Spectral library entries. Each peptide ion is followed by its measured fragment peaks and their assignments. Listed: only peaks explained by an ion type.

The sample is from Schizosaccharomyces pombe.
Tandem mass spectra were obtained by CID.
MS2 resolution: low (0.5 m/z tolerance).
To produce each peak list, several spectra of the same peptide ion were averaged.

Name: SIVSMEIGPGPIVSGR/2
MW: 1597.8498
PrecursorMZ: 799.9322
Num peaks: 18
418.40 8 y4
606.80 6 y12++
647.00 16 b6
650.20 7 y13++
700.20 14 y14++
742.30 16 b7-H2O
747.50 10 y15-H2O++
760.30 32 b7
817.40 9 b8
818.60 6 b8 13C
839.50 100 y9
840.40 19 y9 13C
952.50 19 y10
1081.30 9 y11
1181.60 8 b12
1262.60 5 b13-H2O
1280.60 15 b13
1367.60 7 b14
Assignment confidence: very strong, 99%

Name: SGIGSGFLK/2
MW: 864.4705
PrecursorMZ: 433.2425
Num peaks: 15
258.20 13 b3
315.30 4 b4
361.30 27 y7++
384.20 3 b5-H2O
402.20 3 b5
424.10 34 prec-H2O++
464.40 6 y4
551.30 10 y5
588.40 12 b7-H2O
589.40 3 b7-H2O 13C
608.40 100 y6
609.40 6 y6 13C
701.40 6 b8-H2O
719.30 5 b8
721.50 11 y7
Assignment confidence: very strong, 99%

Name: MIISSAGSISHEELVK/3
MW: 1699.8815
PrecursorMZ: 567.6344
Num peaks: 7
217.20 6 a2
245.10 5 b2
532.10 2 b5
628.90 4 y12++
672.50 18 y13++
729.00 100 y14++
785.40 8 y15++
Assignment confidence: very strong, 99%

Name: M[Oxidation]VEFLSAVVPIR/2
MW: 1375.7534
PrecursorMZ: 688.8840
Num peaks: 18
376.20 7 b3
385.30 100 y3
484.40 84 y4
583.40 28 y5
636.30 24 b5
654.40 27 y6
655.30 7 y6 13C
723.30 10 b6
741.50 44 y7
776.40 10 b7-H2O
794.40 17 b7
854.60 18 y8
875.40 18 b8-H2O
893.40 75 b8
894.40 7 b8 13C
992.40 92 b9
1001.50 15 y9
1130.70 12 y10
Assignment confidence: very strong, 99%